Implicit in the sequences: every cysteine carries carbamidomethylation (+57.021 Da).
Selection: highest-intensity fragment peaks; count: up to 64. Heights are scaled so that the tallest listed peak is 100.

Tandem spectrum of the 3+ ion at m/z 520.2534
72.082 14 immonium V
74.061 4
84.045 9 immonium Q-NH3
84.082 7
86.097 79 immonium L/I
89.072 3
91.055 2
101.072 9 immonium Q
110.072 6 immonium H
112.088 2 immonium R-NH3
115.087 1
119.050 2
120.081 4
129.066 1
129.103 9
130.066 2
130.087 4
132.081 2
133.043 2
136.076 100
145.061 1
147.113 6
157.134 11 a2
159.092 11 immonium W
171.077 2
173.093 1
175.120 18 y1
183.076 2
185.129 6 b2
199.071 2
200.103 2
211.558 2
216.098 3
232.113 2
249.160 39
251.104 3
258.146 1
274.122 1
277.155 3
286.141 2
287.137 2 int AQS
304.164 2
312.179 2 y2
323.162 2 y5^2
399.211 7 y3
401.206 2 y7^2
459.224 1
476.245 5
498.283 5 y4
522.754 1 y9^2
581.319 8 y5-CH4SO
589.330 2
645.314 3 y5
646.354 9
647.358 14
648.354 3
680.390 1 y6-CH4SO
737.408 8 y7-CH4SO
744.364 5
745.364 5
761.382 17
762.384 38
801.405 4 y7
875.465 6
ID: LAQSN(deam)GWGVM(ox)VSHR [very strong, 98%]
Formula: C66H103N21O21S
Bonds covered: 8 of 13
Stretches of unproven order: L1-A2, Q3-N5, G6-W7, G8-V9

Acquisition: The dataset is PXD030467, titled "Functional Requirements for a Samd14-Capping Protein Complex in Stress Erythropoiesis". Conditions of this sample: organism: Mus musculus; material: G1E-ΔEnh cells, anti-HA pulldown. The experiment used Q Exactive as its mass spectrometer.